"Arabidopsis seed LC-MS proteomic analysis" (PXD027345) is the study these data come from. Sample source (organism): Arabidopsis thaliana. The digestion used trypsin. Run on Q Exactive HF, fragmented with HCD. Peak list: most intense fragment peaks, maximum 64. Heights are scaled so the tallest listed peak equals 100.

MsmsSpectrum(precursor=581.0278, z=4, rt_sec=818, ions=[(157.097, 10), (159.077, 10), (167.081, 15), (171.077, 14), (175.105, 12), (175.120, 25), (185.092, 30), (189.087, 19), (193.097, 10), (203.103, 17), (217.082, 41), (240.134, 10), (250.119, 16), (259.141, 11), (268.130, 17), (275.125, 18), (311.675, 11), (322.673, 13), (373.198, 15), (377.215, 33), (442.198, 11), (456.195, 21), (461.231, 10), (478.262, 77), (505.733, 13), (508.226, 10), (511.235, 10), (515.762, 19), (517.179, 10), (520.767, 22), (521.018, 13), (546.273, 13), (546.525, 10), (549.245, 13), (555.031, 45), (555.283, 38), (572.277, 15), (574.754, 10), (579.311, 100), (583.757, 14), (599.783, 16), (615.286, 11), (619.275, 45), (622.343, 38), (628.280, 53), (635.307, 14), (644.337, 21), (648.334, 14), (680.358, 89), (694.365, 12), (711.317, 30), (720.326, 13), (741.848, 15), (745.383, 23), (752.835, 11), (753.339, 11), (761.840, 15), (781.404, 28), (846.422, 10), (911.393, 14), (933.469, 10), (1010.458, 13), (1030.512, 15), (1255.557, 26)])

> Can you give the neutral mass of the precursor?
M = (m/z − 1.00728) × 4 = 2320.082 Da.

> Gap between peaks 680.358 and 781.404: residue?
The gap equals 101.046 and corresponds to threonine (T), which has a residue mass of 101.048.

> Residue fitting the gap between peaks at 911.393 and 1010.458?
The residue mass of valine (V) is 99.068, which matches the gap of 99.065.

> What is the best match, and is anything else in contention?
TDEGNKEHVSSAPSTTTTTTTR (prob. 99%)

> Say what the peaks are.
579.311	y5
680.358	y6
478.262	y4
628.280	b12^2
619.275	b12-18^2
217.082	b2
377.215	y3
711.317	b14-18^2
185.092	int. PS
781.404	y7
1255.557	b12
175.120	y1
456.195	b8^2
189.087	a2
203.103	int. TT
761.840	b15-18^2
167.081	int. PS-18
583.757	b11-18^2
911.393	b8
720.326	b14^2
1010.458	b9
549.245	b10^2
505.733	b9^2
259.141	y2-17
615.286	b18^3
157.097	int. PS-28
517.179	b5
159.077	int. SA
461.231	y4-17

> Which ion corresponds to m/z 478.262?
The peak at m/z 478.262 is y4: the last 4 residues (TTTR), charge 1+.

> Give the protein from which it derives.
Late embryogenesis abundant protein 7 (LEA7, Q96270), residues 143 to 164; it is shared, with other genes numbering 1.